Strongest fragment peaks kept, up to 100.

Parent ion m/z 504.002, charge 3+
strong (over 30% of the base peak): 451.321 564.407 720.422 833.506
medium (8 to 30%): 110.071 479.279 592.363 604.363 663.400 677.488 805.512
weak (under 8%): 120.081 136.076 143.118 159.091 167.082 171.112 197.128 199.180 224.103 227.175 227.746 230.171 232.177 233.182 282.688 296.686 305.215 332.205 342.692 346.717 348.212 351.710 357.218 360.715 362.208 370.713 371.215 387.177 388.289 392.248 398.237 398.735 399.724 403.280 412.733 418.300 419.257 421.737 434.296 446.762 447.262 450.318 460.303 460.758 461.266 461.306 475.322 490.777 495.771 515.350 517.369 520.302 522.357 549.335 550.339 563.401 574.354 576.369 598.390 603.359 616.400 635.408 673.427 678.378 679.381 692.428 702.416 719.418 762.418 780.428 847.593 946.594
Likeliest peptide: (+304.21)-SSIAGLLLK(+304.21) (0.99)
Calculated monoisotopic mass: 1508.9787 Da
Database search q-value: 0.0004
Source protein: Plectin (PLEC, Q15149)
Position in protein: 2833-2841
Species: Homo sapiens
Peak labels: 720.422 -> b5 | 451.321 -> y1 | 564.407 -> y2 | 833.506 -> b6 | 592.363 -> b3 | 663.400 -> b4 | 479.279 -> b2 | 677.488 -> y3 | 805.512 -> a6 | 199.180 -> LL-CO internal | 305.215 -> intact tag | 461.266 -> b2-H2O | 946.594 -> b7 | 392.248 -> b1 | 574.354 -> b3-H2O | 143.118 -> GL-CO internal | 171.112 -> GL internal | 702.416 -> b5-H2O | 692.428 -> a5 | 227.175 -> LL internal | 847.593 -> y5 | 635.408 -> a4 | 434.296 -> y1-NH3

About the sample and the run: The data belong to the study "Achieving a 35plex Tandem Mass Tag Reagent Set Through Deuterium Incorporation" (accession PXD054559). The sample derives from Homo sapiens. Sample details: material: cells. The enzyme used for digestion was trypsin. Precursors were fragmented using HCD.